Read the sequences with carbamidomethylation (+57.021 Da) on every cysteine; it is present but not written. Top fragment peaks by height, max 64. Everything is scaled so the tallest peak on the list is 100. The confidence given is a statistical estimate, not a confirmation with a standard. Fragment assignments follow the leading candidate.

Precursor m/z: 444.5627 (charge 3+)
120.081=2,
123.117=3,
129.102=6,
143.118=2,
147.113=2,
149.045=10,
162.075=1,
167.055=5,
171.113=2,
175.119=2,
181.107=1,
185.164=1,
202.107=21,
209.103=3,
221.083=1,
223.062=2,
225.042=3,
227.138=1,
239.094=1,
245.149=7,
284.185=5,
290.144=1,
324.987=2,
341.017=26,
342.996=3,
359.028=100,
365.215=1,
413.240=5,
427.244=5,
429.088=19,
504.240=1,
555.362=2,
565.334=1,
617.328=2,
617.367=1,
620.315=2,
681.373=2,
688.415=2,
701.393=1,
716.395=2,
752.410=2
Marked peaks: 147.11: y(1) +K; 365.22: y(3) +AF; 565.33: y(5) +TV; 620.32: b(7); 129.10: y(1)-18; 120.08: imm(F)
Sequences that fit:
1. HPLTGGGM[+15.9949]TVAFK, probability 0.90
Formula: C59H94N16O17S
Theoretical neutral mass: 1330.6704 Da
Mass error: -3.1 ppm
Bonds covered: 4 of 12
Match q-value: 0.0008
Source protein: Squalene monooxygenase (SQLE, Q14534)
Protein positions: 414-426
Taxon: Homo sapiens

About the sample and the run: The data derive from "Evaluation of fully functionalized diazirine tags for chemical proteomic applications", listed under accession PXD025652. Organism(s): Homo sapiens. Protease for the digest: trypsin. The peptide ions were fragmented by HCD; the mass spectrometer was Orbitrap Fusion Lumos.